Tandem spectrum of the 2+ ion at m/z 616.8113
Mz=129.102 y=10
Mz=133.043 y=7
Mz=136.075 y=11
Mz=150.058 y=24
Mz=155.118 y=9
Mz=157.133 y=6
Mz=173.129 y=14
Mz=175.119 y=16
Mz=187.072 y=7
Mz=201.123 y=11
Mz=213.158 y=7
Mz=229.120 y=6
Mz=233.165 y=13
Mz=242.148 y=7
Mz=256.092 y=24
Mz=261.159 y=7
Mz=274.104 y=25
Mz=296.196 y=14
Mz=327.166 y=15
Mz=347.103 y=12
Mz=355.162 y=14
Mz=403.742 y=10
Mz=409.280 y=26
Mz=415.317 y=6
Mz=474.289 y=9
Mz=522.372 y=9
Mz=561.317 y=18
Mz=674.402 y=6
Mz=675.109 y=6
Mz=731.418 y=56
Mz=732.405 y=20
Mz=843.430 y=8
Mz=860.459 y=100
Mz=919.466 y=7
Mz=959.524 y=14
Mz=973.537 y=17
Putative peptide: GDTVEGLSWLR
Confidence: 0.90
Elemental formula: C54H85N15O18
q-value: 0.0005
Annotated peaks:
173.129: internal TV-CO
175.119: y1
187.072: internal EG
201.123: internal TV
229.120: internal VE
256.092: b3-H2O
274.104: b3
355.162: b4-H2O
474.289: y3
561.317: y4
674.402: y5
731.418: y6
843.430: y7-NH3
860.459: y7
959.524: y8

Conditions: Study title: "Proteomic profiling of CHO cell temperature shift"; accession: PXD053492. Organism of origin: Cricetulus griseus. Conditions of this sample: strain: CHO-K1 (monoclonal antibody producing); material: cells; medium: SFM-II; treatment: 37 °C (no shift). Digest: trypsin. Peptides were fragmented with HCD and the spectra were recorded on Orbitrap Eclipse.